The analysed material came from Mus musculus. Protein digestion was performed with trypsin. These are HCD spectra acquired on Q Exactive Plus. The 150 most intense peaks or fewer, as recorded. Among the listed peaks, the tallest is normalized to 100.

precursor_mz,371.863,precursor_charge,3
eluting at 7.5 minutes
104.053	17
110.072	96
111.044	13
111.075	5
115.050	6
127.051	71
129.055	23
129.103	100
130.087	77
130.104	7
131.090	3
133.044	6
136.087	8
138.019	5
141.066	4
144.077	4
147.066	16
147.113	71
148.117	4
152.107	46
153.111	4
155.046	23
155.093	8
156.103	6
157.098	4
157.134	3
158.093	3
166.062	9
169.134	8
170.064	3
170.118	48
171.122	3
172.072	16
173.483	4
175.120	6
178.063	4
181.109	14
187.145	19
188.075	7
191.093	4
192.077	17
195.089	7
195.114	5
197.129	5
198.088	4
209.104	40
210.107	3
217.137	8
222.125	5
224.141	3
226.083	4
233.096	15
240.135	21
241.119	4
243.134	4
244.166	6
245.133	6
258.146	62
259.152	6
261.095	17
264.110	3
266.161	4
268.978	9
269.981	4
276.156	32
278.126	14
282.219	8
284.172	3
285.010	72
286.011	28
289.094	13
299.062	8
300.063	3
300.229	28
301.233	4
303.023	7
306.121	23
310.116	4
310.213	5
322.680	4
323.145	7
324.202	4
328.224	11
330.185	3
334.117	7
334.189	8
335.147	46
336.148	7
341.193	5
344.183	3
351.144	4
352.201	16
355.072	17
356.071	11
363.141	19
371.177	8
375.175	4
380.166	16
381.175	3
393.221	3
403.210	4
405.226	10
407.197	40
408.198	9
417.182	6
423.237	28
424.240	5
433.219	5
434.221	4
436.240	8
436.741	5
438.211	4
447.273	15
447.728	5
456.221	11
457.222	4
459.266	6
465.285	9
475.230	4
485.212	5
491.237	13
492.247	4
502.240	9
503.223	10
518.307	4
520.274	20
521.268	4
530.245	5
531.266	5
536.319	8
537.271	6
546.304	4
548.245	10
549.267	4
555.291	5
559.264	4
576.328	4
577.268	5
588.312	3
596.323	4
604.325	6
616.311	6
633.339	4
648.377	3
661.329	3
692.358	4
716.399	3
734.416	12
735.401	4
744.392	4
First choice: GNAHK[hydroxyisobutyryl]IMEK
Probability: 90%
PTMs: hydroxyisobutyrylation on K5; Molecular formula: C47H80N14O15S; Calculated monoisotopic mass: 1112.5648 Da; Matched intensity: 38%; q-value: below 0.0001; From protein: Succinyl-CoA:3-ketoacid coenzyme A transferase 1, mitochondrial (Oxct1, Q9D0K2); Residues: 447-455; Species: Mus musculus; Residues whose order the peaks leave open: G1-N2, K5-I6
Ions assigned: 147.113 -> y1, 276.156 -> y2, 407.197 -> y3, 734.416 -> y5, 436.240 -> y6++, 172.072 -> b2, 380.166 -> b4, 129.103 -> y1-H2O, 130.087 -> y1-NH3, 258.146 -> y2-H2O, 716.399 -> y5-H2O, 155.046 -> b2-NH3, 226.083 -> b3-NH3, 363.141 -> b4-NH3, 475.230 -> b8-H2O++, 144.077 -> a2, 323.145 -> internal NAH, 423.237 -> internal AHK[hydroxyisobutyryl], 459.266 -> internal K[hydroxyisobutyryl]IM, 465.285 -> internal HK[hydroxyisobutyryl]I, 536.319 -> internal AHK[hydroxyisobutyryl]I, 588.312 -> internal K[hydroxyisobutyryl]IME, 596.323 -> internal HK[hydroxyisobutyryl]IM, 104.053 -> immonium M, 110.072 -> immonium H, 111.075 -> immonium H M+1, 131.090 -> y1-NH3 M+1, 148.117 -> y1 M+1, 259.152 -> y2-H2O M+1, 408.198 -> y3 M+1, 424.240 -> internal AHK[hydroxyisobutyryl] M+1, 436.741 -> y6++ M+1